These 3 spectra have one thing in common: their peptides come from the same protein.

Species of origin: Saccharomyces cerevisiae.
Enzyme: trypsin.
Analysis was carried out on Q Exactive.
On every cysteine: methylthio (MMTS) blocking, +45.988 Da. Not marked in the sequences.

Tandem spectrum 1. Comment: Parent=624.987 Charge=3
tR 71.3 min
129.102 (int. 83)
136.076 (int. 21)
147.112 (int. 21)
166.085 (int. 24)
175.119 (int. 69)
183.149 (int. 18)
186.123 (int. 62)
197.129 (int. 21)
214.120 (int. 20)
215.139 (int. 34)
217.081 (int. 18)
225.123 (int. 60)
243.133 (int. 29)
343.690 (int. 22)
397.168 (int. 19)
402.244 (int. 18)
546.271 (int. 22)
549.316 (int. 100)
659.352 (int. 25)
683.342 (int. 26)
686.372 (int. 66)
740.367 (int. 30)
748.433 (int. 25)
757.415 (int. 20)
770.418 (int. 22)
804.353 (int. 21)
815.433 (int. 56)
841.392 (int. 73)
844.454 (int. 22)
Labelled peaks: y1 = 175.119, y3 = 402.244, y4 = 549.316, y5 = 686.372, y5 2+ = 343.690, y6 = 757.415, y7 = 844.454, b4 = 546.271, b5 = 659.352
Rank 1: RLEM(+15.99)LQQNSAHFLNR, 0.99

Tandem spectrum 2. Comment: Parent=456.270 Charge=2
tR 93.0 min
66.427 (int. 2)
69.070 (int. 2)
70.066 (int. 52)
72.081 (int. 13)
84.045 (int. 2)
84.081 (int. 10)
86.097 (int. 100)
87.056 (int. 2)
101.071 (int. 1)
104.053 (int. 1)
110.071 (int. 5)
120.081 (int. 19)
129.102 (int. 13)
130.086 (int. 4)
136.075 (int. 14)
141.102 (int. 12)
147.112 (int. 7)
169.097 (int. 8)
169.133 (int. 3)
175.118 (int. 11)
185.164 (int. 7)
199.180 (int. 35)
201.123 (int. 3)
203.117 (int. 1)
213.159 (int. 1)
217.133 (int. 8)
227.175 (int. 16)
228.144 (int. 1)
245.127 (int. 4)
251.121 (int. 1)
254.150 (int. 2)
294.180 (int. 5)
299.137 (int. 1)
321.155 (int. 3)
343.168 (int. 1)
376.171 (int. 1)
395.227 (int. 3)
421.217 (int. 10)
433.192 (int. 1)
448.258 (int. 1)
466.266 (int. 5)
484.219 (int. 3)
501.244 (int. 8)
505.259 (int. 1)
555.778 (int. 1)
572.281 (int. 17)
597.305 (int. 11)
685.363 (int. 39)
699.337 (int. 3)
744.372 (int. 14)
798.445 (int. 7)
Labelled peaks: y1 = 175.118, y3 = 501.244, y4 = 572.281, y5 = 685.363, y6 = 798.445, b2 = 227.175, y2-NH3 = 321.155, y3-NH3 = 484.219, a2 = 199.180, Imm-L/I = 86.097, Imm-Y = 136.075
Rank 1: ILLAYYR, 0.99
Probably mixed in: APFMATFK/2 at m/z 456.74, with y1 = 147.112, b2 = 169.097, y2 = 294.180, y3 = 395.227, y4 = 466.266, y5 = 597.305, y6 = 744.372

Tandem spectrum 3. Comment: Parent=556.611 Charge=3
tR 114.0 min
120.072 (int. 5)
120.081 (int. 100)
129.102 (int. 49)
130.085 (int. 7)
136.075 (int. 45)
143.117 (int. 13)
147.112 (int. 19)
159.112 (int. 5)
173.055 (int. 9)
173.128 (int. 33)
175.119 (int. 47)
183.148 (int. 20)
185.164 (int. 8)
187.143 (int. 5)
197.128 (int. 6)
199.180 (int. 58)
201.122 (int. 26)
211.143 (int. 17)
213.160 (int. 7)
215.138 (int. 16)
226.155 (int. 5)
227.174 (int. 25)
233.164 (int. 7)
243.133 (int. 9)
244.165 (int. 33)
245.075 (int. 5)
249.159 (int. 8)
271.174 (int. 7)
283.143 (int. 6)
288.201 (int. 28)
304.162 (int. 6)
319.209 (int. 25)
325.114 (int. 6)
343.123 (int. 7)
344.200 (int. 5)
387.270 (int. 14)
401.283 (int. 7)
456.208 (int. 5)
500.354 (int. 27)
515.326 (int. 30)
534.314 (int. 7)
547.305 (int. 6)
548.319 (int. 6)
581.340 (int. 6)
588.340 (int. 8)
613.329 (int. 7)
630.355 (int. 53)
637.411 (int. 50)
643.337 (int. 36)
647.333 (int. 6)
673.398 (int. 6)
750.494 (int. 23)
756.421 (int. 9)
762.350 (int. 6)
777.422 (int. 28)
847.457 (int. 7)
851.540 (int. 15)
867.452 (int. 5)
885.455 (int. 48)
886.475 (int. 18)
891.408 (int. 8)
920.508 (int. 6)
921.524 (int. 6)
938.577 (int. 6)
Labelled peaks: y1 = 175.119, y2 = 288.201, y3 = 401.283, y4 = 515.326, y5 = 630.355, y6 = 777.422, b5 = 647.333, b6 = 762.350, b7 = 891.408, y2-NH3 = 271.174, y5-NH3 = 613.329, Imm-F = 120.081, Imm-Y = 136.075
Rank 1: KHYFADEFDNLIR, 0.99

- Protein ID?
  Midasin (MDN1, Q12019).